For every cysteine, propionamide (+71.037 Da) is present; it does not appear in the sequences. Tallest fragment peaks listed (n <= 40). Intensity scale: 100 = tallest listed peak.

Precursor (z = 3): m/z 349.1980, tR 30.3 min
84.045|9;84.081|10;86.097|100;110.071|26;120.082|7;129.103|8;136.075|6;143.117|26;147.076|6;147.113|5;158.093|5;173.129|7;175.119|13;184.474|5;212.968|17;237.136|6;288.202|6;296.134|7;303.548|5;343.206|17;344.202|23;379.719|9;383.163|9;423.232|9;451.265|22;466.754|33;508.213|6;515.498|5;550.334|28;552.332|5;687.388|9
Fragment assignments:
y1 +R 175.119
y2 +L 288.202
y3 +Y 451.265
y4 +V 550.334
y5 +H 687.388
y5^2 344.202
y6^2 +A 379.719
y7^2 +S 423.232
y8^2 +S 466.754
y1-NH3 158.093
a2 173.129
int HV 237.136
int SAH 296.134
immonium L/I 86.097
immonium H 110.071
immonium Y 136.075
Top candidate: LSSAHVYLR
Conf.: 99%
Modifications: none; Monoisotopic mass: 1044.5716 Da; Error: +0.5 ppm; Explained intensity: 69%; Bonds covered: 8 of 8; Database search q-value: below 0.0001; Organism: Bos taurus

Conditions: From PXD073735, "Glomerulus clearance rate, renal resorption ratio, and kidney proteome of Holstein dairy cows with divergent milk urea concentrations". Taxon: Bos taurus. Experimental condition: strain: German Holstein; material: kidney cortex and medulla; medium: total mixed ration, 15% crude protein. Protease for the digest: trypsin. The instrument was Q Exactive HF.